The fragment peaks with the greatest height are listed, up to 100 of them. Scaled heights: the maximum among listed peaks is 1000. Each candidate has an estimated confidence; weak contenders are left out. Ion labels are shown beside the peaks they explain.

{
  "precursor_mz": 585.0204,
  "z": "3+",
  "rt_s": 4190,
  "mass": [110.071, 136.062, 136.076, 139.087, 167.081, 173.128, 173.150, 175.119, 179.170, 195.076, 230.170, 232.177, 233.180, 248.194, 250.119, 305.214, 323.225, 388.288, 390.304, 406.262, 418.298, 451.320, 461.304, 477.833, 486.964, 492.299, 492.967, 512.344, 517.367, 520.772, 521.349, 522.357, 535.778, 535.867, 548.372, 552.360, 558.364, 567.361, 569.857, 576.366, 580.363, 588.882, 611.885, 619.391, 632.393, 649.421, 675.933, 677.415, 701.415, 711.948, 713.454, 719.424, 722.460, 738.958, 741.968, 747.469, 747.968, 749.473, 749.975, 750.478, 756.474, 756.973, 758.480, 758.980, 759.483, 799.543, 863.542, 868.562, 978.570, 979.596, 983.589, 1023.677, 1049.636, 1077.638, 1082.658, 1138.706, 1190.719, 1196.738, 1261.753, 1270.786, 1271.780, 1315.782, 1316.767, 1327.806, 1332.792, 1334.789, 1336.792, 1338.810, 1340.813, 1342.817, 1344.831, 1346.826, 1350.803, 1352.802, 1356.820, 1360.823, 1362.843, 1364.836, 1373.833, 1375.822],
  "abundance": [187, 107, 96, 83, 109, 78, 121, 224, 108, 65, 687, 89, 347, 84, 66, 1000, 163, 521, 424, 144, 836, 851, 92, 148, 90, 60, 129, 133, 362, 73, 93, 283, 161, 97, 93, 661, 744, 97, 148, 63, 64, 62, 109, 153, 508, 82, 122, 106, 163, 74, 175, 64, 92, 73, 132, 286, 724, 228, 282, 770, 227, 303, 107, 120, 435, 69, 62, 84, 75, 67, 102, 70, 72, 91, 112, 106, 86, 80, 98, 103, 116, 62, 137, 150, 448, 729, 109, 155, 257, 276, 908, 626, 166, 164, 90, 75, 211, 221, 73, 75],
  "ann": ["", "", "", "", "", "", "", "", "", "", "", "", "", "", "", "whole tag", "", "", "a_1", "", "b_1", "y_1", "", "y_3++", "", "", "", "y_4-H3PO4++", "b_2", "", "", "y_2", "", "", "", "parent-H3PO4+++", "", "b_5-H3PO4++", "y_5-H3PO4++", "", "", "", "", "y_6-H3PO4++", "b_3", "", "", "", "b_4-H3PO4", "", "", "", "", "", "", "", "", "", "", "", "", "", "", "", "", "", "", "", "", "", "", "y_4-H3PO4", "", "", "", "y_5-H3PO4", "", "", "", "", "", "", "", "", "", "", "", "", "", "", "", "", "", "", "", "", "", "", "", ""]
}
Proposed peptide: [+304.2071]-LVDS[+79.9663]K[+304.2071]AK[+304.2071], probability 99%
Chemical formula: C57[13C]21H137N12[15N]6O23P; Theoretical neutral mass: 1752.0368 Da; Intensity explained: 27%; Bonds covered: 6 of 6; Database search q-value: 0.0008; Measured neutral mass: 1752.039 Da; Residues whose order the peaks leave open: none

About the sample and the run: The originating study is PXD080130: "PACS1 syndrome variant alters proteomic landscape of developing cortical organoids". The biological source of the sample is Homo sapiens. Experimental condition: material: cortical organoids. The proteins were cleaved with trypsin. The mass spectrometer used was Orbitrap Fusion Lumos, with HCD as the fragmentation method.